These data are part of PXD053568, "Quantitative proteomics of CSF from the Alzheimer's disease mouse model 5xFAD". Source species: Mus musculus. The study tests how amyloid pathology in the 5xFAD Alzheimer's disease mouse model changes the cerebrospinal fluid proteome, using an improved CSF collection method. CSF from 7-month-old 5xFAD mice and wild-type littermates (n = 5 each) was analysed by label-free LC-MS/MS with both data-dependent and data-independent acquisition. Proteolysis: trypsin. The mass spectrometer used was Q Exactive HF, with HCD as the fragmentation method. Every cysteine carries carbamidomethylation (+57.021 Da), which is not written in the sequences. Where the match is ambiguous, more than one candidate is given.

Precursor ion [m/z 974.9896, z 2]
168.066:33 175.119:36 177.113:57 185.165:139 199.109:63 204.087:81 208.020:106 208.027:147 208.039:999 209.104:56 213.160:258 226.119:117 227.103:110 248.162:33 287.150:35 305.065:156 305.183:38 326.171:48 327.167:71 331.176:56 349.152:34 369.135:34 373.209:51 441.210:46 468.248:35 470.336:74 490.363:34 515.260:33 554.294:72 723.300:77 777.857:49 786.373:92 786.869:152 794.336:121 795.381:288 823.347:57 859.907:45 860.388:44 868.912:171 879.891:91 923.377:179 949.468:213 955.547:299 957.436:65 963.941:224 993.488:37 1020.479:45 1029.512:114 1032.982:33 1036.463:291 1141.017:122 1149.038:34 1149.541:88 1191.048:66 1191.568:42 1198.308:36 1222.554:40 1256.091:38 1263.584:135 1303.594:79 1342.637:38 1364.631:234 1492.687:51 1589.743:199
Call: VIFPQTNILEACEEGTK (0.99)
Molecular formula: C85H137N21O29S | Mass error: +1.8 ppm | Intensity explained: 41% | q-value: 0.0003 | Residues whose order the peaks leave open: V1-I2, C12-E14, T16-K17
Peaks accounted for: 185.165 a2, 213.160 b2, 248.162 y2, 305.183 y3, 327.167 int. PQT, 441.210 int. PQTN, 554.294 int. PQTNI, 723.300 y6, 786.373 y14-H2O++, 786.869 y14-NH3++, 794.336 y7, 795.381 y14++, 859.907 y15-H2O++, 860.388 y15-NH3++, 868.912 y15++, 923.377 y8, 1036.463 y9, 1149.541 y10, 1263.584 y11, 1364.631 y12, 1492.687 y13, 1589.743 y14